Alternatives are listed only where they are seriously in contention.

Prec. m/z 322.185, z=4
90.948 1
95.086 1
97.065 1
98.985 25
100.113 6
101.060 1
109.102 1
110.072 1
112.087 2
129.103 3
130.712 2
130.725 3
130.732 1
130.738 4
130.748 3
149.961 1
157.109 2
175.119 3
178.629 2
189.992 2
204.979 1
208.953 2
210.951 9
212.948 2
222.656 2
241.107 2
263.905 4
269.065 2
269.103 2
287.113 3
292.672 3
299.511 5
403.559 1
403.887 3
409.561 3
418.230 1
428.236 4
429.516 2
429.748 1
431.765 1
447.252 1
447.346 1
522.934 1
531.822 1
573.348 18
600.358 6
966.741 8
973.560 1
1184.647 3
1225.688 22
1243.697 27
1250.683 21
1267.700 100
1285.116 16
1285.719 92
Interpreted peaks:
y(1): 175.119
y(3)^2: 222.656
y(4): 573.348
y(6)^2: 429.748
b(2)^2: 157.109
b(3): 428.236
b(4)^2: 292.672
prec: 1285.719
immonium R-NH3: 112.087
Hits:
1. RRDREERLR - fairly high
Explained intensity: 29%
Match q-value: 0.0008
Protein: Casein kinase I isoform delta (CSNK1D, P48730)
Protein positions: 308-316
Taxon: Homo sapiens
Order not fixed by the main ion series: R7-L8

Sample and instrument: The sample derives from Homo sapiens. Digestion: none; peptides measured without protease treatment. Instrument | Q Exactive HF.